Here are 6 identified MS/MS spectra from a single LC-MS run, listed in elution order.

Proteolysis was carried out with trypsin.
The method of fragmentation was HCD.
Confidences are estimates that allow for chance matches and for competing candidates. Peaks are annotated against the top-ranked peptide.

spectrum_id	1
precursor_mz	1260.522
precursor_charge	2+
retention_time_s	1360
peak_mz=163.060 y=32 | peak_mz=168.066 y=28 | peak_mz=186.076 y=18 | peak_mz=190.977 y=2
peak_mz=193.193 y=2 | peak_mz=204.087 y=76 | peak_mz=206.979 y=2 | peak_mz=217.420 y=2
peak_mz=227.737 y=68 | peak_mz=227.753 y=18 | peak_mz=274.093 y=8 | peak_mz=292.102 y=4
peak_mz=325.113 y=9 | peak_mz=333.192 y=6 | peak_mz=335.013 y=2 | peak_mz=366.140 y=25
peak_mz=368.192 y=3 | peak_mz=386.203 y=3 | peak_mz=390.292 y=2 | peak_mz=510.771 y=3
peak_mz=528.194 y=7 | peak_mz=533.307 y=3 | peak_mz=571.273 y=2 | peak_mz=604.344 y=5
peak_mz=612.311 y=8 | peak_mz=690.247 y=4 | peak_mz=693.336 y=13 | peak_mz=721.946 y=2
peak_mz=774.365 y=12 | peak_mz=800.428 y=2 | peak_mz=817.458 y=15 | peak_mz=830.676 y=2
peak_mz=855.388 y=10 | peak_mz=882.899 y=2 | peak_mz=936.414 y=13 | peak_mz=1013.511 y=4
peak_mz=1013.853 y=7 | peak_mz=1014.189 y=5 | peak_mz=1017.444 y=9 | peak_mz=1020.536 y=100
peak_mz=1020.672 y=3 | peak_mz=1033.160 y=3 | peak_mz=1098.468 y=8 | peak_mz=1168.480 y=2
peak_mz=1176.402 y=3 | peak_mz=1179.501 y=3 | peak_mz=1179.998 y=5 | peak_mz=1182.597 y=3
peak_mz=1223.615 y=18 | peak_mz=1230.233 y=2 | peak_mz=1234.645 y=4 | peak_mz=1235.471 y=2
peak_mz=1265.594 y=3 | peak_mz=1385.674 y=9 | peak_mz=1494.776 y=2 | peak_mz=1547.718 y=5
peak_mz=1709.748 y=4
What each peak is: 333.192 = y(2) +WK, 533.307 = y(4) +TV, 604.344 = y(5) +A, 386.203 = b(4), 368.192 = b(4)-H2O, 168.066 = oxonium HexNAc-2H2O, 186.076 = oxonium HexNAc-H2O, 204.087 = oxonium HexNAc, 366.140 = oxonium HexHexNAc, 510.771 = Y1^2, 528.194 = oxonium Hex2HexNAc, 612.311 = Y2^2, 693.336 = Y3^2, 774.365 = Y4^2, 817.458 = Y0, 855.388 = Y5^2, 1020.536 = Y1, 1223.615 = Y2, 1385.674 = Y3, 1547.718 = Y4, 1709.748 = Y5
Sequence: VNATVWK carrying about 1703 Da of N-glycan of unsettled composition
Match confidence: probable, 90%
Measured neutral mass: 2519.029 Da

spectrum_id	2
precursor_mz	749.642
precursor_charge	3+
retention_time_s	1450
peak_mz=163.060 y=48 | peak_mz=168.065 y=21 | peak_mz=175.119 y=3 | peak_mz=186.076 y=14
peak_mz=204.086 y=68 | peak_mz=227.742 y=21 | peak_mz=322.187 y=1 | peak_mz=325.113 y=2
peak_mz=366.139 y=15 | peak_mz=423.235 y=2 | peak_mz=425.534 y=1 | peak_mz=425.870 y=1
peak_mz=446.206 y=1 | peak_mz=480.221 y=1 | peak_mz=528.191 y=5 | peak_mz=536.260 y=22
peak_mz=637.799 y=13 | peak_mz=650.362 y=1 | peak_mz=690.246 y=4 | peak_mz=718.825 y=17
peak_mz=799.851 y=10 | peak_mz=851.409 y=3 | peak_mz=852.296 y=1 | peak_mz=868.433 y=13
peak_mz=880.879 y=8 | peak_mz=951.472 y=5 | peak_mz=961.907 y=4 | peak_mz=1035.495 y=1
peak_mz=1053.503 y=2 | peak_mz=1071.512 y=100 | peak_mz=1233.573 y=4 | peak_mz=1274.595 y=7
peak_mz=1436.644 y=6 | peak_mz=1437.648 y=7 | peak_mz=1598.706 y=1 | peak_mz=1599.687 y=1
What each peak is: 175.119 = y(1) +R, 322.187 = y(2) +F, 423.235 = y(3) +T, 650.362 = y(5) +NI, 446.206 = b(4), 168.065 = oxonium HexNAc-2H2O, 186.076 = oxonium HexNAc-H2O, 204.086 = oxonium HexNAc, 366.139 = oxonium HexHexNAc, 425.534 = Y2^3, 528.191 = oxonium Hex2HexNAc, 536.260 = Y1^2, 637.799 = Y2^2, 718.825 = Y3^2, 799.851 = Y4^2, 868.433 = Y0, 880.879 = Y5^2, 1071.512 = Y1, 1274.595 = Y2, 1436.644 = Y3, 1598.706 = Y4, 425.870 = Y2^3 iso1, 1437.648 = Y3 iso1
Sequence: MSN[+1378.4757]ITFR
Match confidence: probable, 90%
Theoretical neutral mass: 2245.9030 Da; Measured neutral mass: 2245.904 Da

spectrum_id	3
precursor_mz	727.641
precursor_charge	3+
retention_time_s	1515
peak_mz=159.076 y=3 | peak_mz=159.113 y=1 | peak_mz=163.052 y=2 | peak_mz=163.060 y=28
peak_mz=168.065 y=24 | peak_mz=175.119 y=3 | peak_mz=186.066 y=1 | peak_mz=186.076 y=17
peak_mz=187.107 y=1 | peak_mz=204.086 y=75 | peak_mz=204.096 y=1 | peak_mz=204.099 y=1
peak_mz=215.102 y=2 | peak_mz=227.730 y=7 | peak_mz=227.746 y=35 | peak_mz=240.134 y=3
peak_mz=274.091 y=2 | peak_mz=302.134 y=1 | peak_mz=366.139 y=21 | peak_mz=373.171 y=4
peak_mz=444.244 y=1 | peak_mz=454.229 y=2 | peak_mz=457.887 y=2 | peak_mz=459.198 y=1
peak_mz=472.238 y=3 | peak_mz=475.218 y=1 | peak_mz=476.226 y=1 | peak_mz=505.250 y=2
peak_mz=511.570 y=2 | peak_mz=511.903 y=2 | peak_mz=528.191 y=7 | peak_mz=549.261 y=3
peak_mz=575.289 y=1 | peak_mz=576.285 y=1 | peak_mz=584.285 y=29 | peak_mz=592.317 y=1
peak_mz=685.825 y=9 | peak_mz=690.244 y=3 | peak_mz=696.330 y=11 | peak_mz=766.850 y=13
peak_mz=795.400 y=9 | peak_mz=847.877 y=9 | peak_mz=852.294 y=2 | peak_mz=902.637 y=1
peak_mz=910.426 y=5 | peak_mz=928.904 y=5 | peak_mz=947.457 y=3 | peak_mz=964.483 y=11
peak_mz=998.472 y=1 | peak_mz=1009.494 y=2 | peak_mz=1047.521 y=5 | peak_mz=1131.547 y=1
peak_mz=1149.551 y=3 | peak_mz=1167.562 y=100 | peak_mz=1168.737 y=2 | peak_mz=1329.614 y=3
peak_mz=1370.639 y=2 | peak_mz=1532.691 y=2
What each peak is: 175.119 = y(1) +R, 592.317 = y(5), 159.076 = b(2) +AS, 373.171 = b(4) +VD, 472.238 = b(5) +V, 476.226 = y(4)-NH3, 575.289 = y(5)-NH3, 240.134 = b(3)-H2O, 454.229 = b(5)-H2O, 444.244 = a(5), 168.065 = oxonium HexNAc-2H2O, 186.076 = oxonium HexNAc-H2O, 204.086 = oxonium HexNAc, 366.139 = oxonium HexHexNAc, 511.570 = Y3^3, 528.191 = oxonium Hex2HexNAc, 584.285 = Y1^2, 685.825 = Y2^2, 766.850 = Y3^2, 847.877 = Y4^2, 928.904 = Y5^2, 964.483 = Y0, 1167.562 = Y1, 1370.639 = Y2, 1532.691 = Y3, 159.113 = internal SV-CO, 187.107 = internal SV, 215.102 = internal VD, 302.134 = internal SVD, 511.903 = Y3^3 iso1
Sequence: ASVDVFGN[+1216.4229]R
Match confidence: probable, 90%
Theoretical neutral mass: 2179.9003 Da; Measured neutral mass: 2179.901 Da

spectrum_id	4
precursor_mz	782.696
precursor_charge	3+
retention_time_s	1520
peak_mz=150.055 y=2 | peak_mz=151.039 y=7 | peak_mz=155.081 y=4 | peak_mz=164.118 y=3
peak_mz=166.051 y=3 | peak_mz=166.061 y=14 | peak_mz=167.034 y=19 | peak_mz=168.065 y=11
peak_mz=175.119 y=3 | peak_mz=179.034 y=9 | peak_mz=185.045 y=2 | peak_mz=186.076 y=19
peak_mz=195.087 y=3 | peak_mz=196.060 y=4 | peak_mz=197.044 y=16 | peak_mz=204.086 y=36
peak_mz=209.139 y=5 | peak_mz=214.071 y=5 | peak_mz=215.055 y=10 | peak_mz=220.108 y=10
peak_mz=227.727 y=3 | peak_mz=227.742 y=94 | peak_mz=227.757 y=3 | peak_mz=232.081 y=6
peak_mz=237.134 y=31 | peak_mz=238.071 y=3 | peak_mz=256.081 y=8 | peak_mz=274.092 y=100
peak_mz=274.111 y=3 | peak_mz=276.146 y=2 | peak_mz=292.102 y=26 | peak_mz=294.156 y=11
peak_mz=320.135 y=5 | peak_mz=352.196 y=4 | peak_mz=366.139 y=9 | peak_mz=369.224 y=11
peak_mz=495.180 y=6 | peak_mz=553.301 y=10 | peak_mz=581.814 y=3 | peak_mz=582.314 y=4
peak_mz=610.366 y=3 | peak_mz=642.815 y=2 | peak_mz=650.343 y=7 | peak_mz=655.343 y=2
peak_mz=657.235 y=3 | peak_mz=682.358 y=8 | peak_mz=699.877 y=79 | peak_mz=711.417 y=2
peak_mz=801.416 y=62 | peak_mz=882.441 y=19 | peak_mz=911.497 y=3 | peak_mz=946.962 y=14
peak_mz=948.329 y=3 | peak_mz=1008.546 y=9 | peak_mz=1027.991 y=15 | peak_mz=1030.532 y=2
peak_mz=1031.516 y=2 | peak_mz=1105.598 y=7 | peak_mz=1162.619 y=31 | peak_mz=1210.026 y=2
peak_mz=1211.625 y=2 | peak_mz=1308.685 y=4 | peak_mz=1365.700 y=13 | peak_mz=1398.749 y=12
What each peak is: 175.119 = y(1) +R, 369.224 = y(3) +PP, 610.366 = y(5) +LQ, 711.417 = y(6) +T, 911.497 = y(8) +AE, 1008.546 = y(9) +P, 1105.598 = y(10) +P, 553.301 = y(10)^2, 1162.619 = y(11) +G, 581.814 = y(11)^2, 650.343 = y(12)^2 +H, 237.134 = b(2) +VH, 294.156 = b(3) +G, 1030.532 = b(10), 352.196 = y(3)-NH3, 276.146 = b(3)-H2O, 209.139 = a(2), 168.065 = oxonium HexNAc-2H2O, 186.076 = oxonium HexNAc-H2O, 204.086 = oxonium HexNAc, 274.092 = oxonium NeuAc-H2O, 292.102 = oxonium NeuAc, 366.139 = oxonium HexHexNAc, 657.235 = oxonium HexHexNAcNeuAc, 699.877 = Y0^2, 801.416 = Y1^2, 1398.749 = Y0, 155.081 = internal GP, 195.087 = internal HG, 582.314 = y(11)^2 iso1
Sequence: VHGPPAET[+947.3230]LQPPR
Match confidence: probable, 90%
Theoretical neutral mass: 2345.0646 Da; Measured neutral mass: 2345.066 Da

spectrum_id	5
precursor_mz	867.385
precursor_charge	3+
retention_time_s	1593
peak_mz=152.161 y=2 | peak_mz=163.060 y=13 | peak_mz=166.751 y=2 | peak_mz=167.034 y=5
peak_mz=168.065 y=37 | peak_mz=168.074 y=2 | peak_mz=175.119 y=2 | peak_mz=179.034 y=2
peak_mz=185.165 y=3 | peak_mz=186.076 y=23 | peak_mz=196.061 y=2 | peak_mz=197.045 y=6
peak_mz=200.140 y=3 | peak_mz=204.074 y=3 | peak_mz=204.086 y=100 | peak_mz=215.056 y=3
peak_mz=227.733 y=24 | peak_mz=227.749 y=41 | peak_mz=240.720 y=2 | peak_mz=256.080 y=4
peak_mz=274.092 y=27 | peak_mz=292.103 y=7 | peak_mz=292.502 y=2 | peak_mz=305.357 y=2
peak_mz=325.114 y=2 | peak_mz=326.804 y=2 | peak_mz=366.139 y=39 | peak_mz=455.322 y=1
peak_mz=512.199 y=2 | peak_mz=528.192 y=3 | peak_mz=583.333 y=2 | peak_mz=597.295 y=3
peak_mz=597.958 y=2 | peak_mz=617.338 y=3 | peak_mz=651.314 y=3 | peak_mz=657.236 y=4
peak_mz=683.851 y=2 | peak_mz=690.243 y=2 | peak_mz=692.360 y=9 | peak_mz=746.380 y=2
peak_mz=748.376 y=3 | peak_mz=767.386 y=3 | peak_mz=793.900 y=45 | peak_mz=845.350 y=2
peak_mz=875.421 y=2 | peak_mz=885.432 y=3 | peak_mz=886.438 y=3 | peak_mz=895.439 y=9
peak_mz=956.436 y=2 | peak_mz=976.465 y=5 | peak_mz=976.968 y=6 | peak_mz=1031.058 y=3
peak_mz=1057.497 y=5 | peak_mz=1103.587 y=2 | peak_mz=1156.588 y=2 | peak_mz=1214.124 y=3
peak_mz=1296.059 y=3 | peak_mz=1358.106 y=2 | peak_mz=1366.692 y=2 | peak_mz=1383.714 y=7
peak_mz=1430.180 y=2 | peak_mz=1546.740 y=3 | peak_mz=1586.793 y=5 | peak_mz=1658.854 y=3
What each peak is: 175.119 = y(1) +R, 617.338 = y(5), 748.376 = y(6) +M, 885.432 = y(7) +H, 1156.588 = y(10) +SAL, 767.386 = b(7), 200.140 = a(2), 168.065 = oxonium HexNAc-2H2O, 186.076 = oxonium HexNAc-H2O, 204.086 = oxonium HexNAc, 366.139 = oxonium HexHexNAc, 528.192 = oxonium Hex2HexNAc, 597.295 = Y2^3, 651.314 = Y3^3, 692.360 = Y0^2, 793.900 = Y1^2, 895.439 = Y2^2, 976.465 = Y3^2, 1057.497 = Y4^2, 1383.714 = Y0, 1586.793 = Y1, 886.438 = y(7) iso1, 976.968 = Y3^2 iso1
Sequence: NLSALHMVTNQR with an N-glycan of about 1216 Da, composition not settled
Match confidence: probable, 90%
Measured neutral mass: 2599.133 Da

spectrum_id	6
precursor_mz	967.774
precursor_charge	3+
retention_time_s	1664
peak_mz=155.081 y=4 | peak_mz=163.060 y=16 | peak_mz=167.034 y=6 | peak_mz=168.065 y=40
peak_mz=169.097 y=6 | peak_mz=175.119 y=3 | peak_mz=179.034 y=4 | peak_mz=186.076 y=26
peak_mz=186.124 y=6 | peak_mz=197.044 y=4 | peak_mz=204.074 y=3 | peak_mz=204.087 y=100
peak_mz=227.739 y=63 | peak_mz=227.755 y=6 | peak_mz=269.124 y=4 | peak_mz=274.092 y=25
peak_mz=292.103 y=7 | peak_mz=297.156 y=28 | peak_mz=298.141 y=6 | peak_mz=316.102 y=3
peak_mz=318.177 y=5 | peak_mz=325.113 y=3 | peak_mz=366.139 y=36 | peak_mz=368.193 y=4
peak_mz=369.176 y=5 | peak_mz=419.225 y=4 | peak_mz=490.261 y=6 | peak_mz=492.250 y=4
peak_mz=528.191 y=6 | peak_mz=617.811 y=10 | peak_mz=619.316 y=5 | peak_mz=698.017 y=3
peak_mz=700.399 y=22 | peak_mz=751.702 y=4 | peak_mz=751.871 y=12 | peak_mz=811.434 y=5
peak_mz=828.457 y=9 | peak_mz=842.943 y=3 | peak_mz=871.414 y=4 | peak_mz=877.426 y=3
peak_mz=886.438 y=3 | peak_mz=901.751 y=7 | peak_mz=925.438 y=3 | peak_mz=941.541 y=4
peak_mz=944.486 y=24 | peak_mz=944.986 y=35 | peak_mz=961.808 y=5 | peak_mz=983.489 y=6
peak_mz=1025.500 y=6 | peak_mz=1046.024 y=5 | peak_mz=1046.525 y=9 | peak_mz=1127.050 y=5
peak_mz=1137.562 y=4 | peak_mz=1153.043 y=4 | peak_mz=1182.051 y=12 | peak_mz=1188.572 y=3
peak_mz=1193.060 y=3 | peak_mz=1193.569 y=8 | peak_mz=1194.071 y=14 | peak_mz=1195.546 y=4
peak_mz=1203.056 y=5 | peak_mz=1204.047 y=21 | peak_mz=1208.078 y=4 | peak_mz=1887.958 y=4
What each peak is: 318.177 = y(3) +NGK, 419.225 = y(4) +T, 490.261 = y(5) +A, 700.399 = y(7) +PI, 828.457 = y(8) +Q, 941.541 = y(9) +I, 186.124 = y(2)-H2O, 811.434 = y(8)-NH3, 168.065 = oxonium HexNAc-2H2O, 186.076 = oxonium HexNAc-H2O, 204.087 = oxonium HexNAc, 366.139 = oxonium HexHexNAc, 528.191 = oxonium Hex2HexNAc, 751.702 = Y3^3, 842.943 = Y0^2, 944.486 = Y1^2, 1046.024 = Y2^2, 1127.050 = Y3^2, 1208.078 = Y4^2, 1887.958 = Y1, 944.986 = Y1^2 iso1, 1046.525 = Y2^2 iso1
Sequence: TNQSAELIQPIATNGK, glycosylated (about 1216 Da of glycan, composition uncertain)
Match confidence: probable, 90%
Measured neutral mass: 2900.300 Da